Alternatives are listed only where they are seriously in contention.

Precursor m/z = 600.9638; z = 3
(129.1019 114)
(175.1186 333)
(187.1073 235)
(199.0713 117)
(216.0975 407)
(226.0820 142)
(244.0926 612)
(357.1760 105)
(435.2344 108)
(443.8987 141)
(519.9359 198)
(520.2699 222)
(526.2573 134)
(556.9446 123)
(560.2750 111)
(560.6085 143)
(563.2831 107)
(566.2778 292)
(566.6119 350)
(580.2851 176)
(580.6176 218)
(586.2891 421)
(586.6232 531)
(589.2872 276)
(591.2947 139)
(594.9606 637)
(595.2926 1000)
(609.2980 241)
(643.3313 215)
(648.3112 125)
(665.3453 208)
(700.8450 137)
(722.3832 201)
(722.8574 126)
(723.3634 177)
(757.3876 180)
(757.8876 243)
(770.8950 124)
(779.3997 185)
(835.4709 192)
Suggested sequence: NELDKGIGTIISSPYR with a calcium ion in place of two protons (+37.947 Da); the site is not settled
Certainty: about even
Measured neutral mass: 1799.870 Da
Marked peaks:
175.1186: y1
216.0975: a2
226.0820: b2-H2O
244.0926: b2
357.1760: b3
435.2344: y3
519.9359: y14+++
520.2699: y14+++ iso1
594.9606: precursor-H2O+++
595.2926: precursor-NH3+++
609.2980: y5
722.3832: y6
722.8574: y13++
723.3634: y13++ iso1
779.3997: y14++
835.4709: y7

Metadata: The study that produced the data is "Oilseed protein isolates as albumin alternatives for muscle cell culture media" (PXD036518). Digestion of the proteins employed trypsin. Mass spectrometer Orbitrap Exploris 480, fragmentation HCD.